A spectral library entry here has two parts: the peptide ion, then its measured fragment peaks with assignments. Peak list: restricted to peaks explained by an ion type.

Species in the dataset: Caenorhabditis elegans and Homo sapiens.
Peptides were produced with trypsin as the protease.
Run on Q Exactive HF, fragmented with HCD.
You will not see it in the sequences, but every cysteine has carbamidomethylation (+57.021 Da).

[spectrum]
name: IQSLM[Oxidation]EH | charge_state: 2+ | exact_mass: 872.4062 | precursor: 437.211
84.0452|6 [imm(E-H2O)] 86.0971|100 [imm(L/I)] 101.0716|6 [imm(Q)] 102.0553|4 [imm(E)] 110.0717|16 [imm(H)] 156.0770|23 [y1+] 225.1235|6 [b2-NH3+] 242.1503|7 [b2+]
267.1092|8 [y2-H2O+] 285.1200|7 [y2+] 329.1808|2 [b3+] 368.1556|4 [y3-CH4SO+] 371.6626|5 [y6-H2O++] 432.1544|5 [y3+] 568.2727|8 [y5-CH4SO+] 632.2676|8 [y5+]
743.3044|3 [y6-NH3+]
P(correct): 98%